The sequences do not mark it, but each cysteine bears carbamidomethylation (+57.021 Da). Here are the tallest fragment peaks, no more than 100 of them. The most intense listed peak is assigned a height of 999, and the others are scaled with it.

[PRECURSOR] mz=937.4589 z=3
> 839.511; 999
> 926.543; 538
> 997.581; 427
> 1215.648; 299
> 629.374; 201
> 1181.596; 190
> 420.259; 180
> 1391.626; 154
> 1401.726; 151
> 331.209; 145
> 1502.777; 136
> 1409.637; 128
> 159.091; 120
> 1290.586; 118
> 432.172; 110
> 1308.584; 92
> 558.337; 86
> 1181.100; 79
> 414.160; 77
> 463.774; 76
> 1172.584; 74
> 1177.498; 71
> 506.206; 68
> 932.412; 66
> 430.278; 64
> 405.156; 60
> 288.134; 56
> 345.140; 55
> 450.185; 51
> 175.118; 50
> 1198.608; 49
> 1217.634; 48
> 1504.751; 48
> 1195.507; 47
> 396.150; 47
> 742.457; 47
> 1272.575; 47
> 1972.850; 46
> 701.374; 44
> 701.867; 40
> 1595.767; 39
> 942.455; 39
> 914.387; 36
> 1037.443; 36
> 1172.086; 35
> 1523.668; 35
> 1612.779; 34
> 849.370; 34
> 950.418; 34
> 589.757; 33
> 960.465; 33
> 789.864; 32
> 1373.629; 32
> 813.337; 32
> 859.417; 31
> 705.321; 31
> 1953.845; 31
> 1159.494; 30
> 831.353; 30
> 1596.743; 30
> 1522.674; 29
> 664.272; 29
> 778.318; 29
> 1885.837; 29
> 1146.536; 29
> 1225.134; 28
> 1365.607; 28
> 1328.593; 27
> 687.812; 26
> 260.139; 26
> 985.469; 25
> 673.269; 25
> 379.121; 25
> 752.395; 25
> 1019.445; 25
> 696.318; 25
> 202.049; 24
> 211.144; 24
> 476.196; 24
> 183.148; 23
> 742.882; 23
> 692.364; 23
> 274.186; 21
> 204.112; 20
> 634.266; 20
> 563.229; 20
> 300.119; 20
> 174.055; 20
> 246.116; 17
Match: SSSTSPSGSATSGTITWW(+31.99)ASPIAQVGVR
Match probability: 90%
PTMs: dioxidation on W18; Chemical formula: C120H188N34O44; Calculated monoisotopic mass: 2809.3519 Da; Bonds covered: 19 of 27; Measured neutral mass: 2809.355 Da; Residues the ladder does not order: S1-S5, P6-S7, G8-S9, A10-T11, G13-T14
Peak annotations: 175.118 is y1 +R, 274.186 is y2 +V, 331.209 is y3 +G, 430.278 is y4 +V, 558.337 is y5 +Q, 629.374 is y6 +A, 742.457 is y7 +I, 839.511 is y8 +P, 420.259 is y8^2, 926.543 is y9 +S, 463.774 is y9^2, 997.581 is y10 +A, 1215.648 is y11 +W(+31.99), 1401.726 is y12 +W, 701.374 is y12^2, 1502.777 is y13 +T, 1181.100 is y23^2, 450.185 is b5, 634.266 is b7 +PS, 778.318 is b9 +GS, 950.418 is b11 +AT, 1037.443 is b12 +S, 1195.507 is b14 +GT, 1308.584 is b15 +I, 1409.637 is b16 +T, 692.364 is y12-H2O^2, 742.882 is y13-H2O^2, 1172.086 is y23-H2O^2, 1172.584 is y23-NH3^2, 345.140 is b4-H2O, 432.172 is b5-H2O, 831.353 is b10-H2O, 1177.498 is b14-H2O, 1290.586 is b15-H2O, 1391.626 is b16-H2O, 1953.845 is b20-H2O, 183.148 is internal PI-CO, 211.144 is internal PI, 260.139 is internal TW-CO, 288.134 is internal TW, 405.156 is internal WW(+31.99), 476.196 is internal WW(+31.99)A, 506.206 is internal TWW(+31.99), 563.229 is internal WW(+31.99)AS, 159.091 is immonium W, 1181.596 is y23^2 M+1

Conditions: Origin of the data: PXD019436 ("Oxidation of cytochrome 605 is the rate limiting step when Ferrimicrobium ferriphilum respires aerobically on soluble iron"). The sample is from Ferrimicrobium acidiphilum DSM 19497. The study asks which respiratory proteins let the acidophilic actinobacterium Ferrimicrobium acidiphilum oxidise extracellular ferrous iron, combining in situ absorbance kinetics on intact cells with genomic and proteomic analysis. For the proteome, a single cell pellet was digested and fractionated offline into 12 fractions, each analysed by LC-MS/MS. Sample conditions: strain: DSM 19497; material: cells. Enzymatic digestion was performed using trypsin. The mass spectrometer used was Orbitrap Fusion, with HCD as the fragmentation method.